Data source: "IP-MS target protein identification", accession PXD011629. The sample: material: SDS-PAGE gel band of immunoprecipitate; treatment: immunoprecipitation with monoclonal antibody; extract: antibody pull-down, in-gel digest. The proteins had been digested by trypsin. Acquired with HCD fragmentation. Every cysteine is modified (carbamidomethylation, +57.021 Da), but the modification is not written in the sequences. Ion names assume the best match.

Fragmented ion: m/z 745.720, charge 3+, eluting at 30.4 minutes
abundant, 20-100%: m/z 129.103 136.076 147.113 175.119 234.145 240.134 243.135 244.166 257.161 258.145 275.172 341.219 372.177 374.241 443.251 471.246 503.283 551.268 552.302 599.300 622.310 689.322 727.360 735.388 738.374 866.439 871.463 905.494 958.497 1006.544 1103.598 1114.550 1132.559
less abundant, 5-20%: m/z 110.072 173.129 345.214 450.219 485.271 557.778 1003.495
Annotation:
- 1103.598: y11
- 735.388: y7
- 622.310: y6
- 871.463: b8
- 129.103: y1-H2O
- 1006.544: y10
- 905.494: y9
- 1114.550: b11-H2O
- 1132.559: b11
- 147.113: y1
- 551.268: y5
- 234.145: y2
- 552.302: y11(2+)
- 958.497: b9
- 557.778: b11-H2O(2+)
- 450.219: y4
Best match: RKVTAEADSSSPTGILATSESK
P(correct): 0.99
Not ruled out: none close
Theoretical neutral mass: 2234.1390 Da
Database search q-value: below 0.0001